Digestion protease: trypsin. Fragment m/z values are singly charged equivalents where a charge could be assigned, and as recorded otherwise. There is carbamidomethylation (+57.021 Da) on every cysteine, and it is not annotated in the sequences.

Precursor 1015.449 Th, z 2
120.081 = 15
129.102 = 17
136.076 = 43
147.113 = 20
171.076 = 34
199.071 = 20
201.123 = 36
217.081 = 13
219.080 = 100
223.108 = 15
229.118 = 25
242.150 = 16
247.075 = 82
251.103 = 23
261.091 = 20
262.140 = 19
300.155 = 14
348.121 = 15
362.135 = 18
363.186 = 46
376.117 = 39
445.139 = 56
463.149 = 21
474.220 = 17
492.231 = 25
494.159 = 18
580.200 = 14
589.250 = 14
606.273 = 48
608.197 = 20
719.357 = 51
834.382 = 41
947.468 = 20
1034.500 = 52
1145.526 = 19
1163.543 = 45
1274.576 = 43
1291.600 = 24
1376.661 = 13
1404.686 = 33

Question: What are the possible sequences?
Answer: DMESYLQESLDLNETDK
Est. probability: 0.99

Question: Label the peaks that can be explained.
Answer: y1-H2O = 129.102, immonium Y = 136.076, y1 = 147.113, internal ES-H2O = 199.071, internal SL = 201.123, internal ES = 217.081, a2 = 219.080, internal SY-CO = 223.108, internal LD = 229.118, internal LQ = 242.150, b2 = 247.075, internal SY = 251.103, internal ME = 261.091, y2 = 262.140, a3 = 348.121, y3 = 363.186, b3 = 376.117, b4-H2O = 445.139, b4 = 463.149, y4-H2O = 474.220, y4 = 492.231, y5-NH3 = 589.250, y5 = 606.273, b5-H2O = 608.197, y6 = 719.357, y7 = 834.382, y8 = 947.468, y9 = 1034.500, y10-H2O = 1145.526, y10 = 1163.543, y11-NH3 = 1274.576, y11 = 1291.600, y12 = 1404.686

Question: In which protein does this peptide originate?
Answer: Protein MIS12 homolog (LOC118271723, A0A9R0ELF3, Spodoptera frugiperda), residues 45 to 61 (other genes whose proteins hold it: 2).

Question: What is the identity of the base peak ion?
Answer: The peak at m/z 219.080 is the ion a2, which here means the first 2 residues (DM), charge 1+, minus CO.